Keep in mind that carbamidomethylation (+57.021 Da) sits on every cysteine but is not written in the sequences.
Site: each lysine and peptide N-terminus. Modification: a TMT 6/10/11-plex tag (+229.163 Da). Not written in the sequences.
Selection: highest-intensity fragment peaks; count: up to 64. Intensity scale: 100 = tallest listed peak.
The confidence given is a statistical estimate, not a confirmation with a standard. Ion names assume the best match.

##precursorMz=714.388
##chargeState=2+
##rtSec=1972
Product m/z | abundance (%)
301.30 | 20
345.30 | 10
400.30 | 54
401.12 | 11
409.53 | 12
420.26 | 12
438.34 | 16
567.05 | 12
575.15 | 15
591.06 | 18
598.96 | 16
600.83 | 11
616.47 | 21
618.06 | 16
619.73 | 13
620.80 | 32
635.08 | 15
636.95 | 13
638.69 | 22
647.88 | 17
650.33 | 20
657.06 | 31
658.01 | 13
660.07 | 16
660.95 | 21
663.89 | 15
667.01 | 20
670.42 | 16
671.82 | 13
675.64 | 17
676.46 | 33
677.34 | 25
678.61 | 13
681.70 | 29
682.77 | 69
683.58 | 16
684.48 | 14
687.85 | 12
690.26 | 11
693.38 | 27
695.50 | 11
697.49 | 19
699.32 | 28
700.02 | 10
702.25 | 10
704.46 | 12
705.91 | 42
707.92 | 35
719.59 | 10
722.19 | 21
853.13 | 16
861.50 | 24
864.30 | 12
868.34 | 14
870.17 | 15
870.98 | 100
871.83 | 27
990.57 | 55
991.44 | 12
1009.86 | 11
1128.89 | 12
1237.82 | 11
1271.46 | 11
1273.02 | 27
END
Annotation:
y4: 722.19
y6: 990.57
b1: 301.30
b2: 438.34
b3: 575.15
b2-H2O: 420.26
y6 isotope: 991.44
Shortlist:
1. AHHMSQMK (90%)
Modified residues: only the fixed ones; Calculated mass: 1426.7579 Da; Backbone bonds with an ion: 4 of 7; Protein's organism: Paratrimastix pyriformis; Order taken from the database: S5-K8

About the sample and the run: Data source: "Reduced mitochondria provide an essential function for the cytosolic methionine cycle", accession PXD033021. The origin of the sample is Paratrimastix pyriformis. Conditions of this sample: material: cells; tmt channels: differential centrifugation subcellular fractions (LOPIT). The sample was digested using trypsin. Spectra were acquired by CID fragmentation; the instrument was Orbitrap Fusion. Fragment m/z values are accurate only to about 0.5.